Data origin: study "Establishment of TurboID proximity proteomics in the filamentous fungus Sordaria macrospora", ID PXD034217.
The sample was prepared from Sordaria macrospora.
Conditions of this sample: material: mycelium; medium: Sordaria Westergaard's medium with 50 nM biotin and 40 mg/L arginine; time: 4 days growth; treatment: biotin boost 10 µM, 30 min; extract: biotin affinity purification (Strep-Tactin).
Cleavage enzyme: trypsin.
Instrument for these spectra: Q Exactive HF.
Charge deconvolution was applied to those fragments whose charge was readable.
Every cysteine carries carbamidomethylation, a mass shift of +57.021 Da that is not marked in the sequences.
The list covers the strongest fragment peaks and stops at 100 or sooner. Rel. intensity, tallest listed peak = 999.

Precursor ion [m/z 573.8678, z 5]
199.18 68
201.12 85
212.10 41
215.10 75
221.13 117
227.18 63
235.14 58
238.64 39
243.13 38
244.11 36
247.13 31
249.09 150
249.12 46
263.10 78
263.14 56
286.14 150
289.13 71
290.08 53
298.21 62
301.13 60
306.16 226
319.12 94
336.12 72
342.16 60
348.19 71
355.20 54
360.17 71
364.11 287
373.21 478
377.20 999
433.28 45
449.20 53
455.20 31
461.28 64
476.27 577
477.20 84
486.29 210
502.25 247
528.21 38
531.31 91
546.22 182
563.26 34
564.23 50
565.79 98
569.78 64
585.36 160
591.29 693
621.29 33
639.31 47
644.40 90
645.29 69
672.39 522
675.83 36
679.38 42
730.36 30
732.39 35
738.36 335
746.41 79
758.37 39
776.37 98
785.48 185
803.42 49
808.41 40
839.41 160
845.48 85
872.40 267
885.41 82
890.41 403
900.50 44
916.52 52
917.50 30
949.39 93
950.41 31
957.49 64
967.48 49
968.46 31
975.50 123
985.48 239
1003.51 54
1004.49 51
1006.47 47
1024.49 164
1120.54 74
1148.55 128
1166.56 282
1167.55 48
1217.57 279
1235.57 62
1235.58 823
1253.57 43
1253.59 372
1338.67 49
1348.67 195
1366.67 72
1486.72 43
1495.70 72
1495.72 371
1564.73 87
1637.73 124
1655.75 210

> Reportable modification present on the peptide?
The answer is no.

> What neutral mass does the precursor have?
First m/z − 1.00728, then × 5: 2864.303 Da.

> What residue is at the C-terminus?
Arginine, symbol R.

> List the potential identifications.
ETSHALHNLYSLECWGGATFDVAMR (0.99)

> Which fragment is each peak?
ion	m/z
internal SL	201.12
internal DV	215.10
internal TF-CO	221.13
y4^2	238.64
internal LE	243.13
internal WG	244.11
internal TF	249.12
internal FD	263.10
y2-NH3	289.13
internal EC	290.08
internal WGG	301.13
y2	306.16
y3-NH3	360.17
y3	377.20
y4	476.27
b9^2	502.25
y5	591.29
b6-H2O	621.29
b6	639.31
y6	738.36
b7-H2O	758.37
b7	776.37
y7	839.41
b8-H2O	872.40
b8	890.41
y9	967.48
a9	975.50
b9-H2O	985.48
b9	1003.51
y10-H2O	1006.47
y10	1024.49
b10-H2O	1148.55
b10	1166.56
b11-H2O	1235.58
b11	1253.59
b12-H2O	1348.67
b12	1366.67
b13	1495.72
b14-H2O	1637.73
b14	1655.75

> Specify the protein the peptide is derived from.
Pyruvate carboxylase (SMACR_05967, A0A8S8ZUM7), residues 566 to 590.

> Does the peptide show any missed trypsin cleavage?
None were missed.

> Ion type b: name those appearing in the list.
b6, b7, b8, b9, b10, b11, b12, b13 and b14.